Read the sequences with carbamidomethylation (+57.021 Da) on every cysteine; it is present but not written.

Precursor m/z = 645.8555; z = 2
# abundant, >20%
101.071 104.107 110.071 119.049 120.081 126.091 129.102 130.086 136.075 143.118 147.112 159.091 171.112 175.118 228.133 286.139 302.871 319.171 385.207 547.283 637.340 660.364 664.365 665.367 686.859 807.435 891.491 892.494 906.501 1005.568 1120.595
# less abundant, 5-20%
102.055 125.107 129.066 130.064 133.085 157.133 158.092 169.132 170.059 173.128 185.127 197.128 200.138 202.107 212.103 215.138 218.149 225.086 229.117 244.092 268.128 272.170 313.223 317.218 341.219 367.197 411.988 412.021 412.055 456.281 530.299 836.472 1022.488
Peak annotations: 120.081 Imm-F | 143.118 a1 | 158.092 y1-17 | 171.112 b1 | 175.118 y1 | 268.128 b2-18 | 286.139 b2 | 319.171 y3 | 367.197 b3-18 | 385.207 b3 | 547.283 y5 | 637.340 precursor-17(2+) | 660.364 y6 | 807.435 y7 | 906.501 y8 | 1005.568 y9 | 1120.595 y10
Peptide call: [Acetyl]-KDVVFLIDGSR
Confidence in the match: probable
Other contenders: none found
Mods: acetylation on the N-terminus
Formula: C58H95N15O18
Precursor mass error: -1.2 ppm
Cleavages seen: 8 of 10
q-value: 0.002
From protein: Collagen alpha-3(VI) chain (Col6a3, E9PWQ3)
Observed mass: 1289.696 Da
Residues the ladder does not order: I7-D8, G9-S10

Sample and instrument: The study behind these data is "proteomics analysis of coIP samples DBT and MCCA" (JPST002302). Organism: Mus musculus. Conditions of this sample: treatment: anti-MCCA antibody pull-down. Digestion of the proteins employed trypsin. MS2 spectra: HCD, acquired on Q Exactive.